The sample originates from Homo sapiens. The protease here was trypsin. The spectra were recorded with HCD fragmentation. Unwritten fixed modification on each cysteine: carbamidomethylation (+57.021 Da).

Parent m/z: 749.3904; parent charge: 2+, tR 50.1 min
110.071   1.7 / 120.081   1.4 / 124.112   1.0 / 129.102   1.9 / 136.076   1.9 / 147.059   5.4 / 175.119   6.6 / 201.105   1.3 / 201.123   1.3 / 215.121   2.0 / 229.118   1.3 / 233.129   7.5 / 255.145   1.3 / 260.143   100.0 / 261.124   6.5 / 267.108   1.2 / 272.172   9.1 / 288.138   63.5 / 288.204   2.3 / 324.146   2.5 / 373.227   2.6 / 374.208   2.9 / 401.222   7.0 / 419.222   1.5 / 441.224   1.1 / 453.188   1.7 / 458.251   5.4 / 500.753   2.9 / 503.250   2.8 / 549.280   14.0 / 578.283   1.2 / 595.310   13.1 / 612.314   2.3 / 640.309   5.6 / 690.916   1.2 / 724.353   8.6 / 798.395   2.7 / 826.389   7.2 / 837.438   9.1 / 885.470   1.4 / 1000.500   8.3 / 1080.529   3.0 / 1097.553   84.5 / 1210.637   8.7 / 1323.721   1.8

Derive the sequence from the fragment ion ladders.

The neutral mass of the precursor (m/z 749.3904, 2+) is 1496.766 Da.

y series | from C-terminus | start H2O + H+ (19.018):
y1 175.119: +156.101 = R
y2 272.172: +97.053 = P
y3 458.251: +186.079 = W
y4 595.310: +137.059 = H
y5 724.353: +129.043 = E
y6 837.438: +113.085 = L/I
y7 1000.500: +163.062 = Y
y8 1097.553: +97.053 = P
y9 1210.637: +113.084 = L/I
y10 1323.721: +113.084 = L/I
The last y ion falls 174.05 short of MH+, which corresponds to perhaps S + S

b series, N-terminal residue first, counted from a proton (1.007):
b2 288.138: +287.131 = a mass that would fit M + R, or T + W
b3 401.222: +113.084 = L/I

Result: <174.05>LLPYLEHWPR, incomplete where a mass is shown. Leu and Ile weigh the same, so both are written L.

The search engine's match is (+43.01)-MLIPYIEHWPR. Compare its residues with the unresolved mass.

174.05: (+43.01)-M, 174.046 by calculation
Peptide mass: 1496.760 Da (calculated).

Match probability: 0.99
What each peak is:
110.071 → imm H
136.076 → imm Y
147.059 → a(1)
175.119 → y(1)
233.129 → internal-PY-28
255.145 → y(2)-17
260.143 → a(2)
261.124 → internal-PY
267.108 → internal-EH
272.172 → y(2)
288.138 → b(2)
324.146 → internal-HW
373.227 → a(3)
374.208 → internal-IPY
401.222 → b(3)
419.222 → y(6)^2
441.224 → y(3)-17
453.188 → internal-EHW
458.251 → y(3)
500.753 → y(7)^2
503.250 → internal-PYIE
549.280 → y(8)^2
578.283 → y(4)-17
595.310 → y(4)
640.309 → internal-PYIEH
724.353 → y(5)
826.389 → internal-PYIEHW
837.438 → y(6)
1000.500 → y(7)
1080.529 → y(8)-17
1097.553 → y(8)
1210.637 → y(9)
1323.721 → y(10)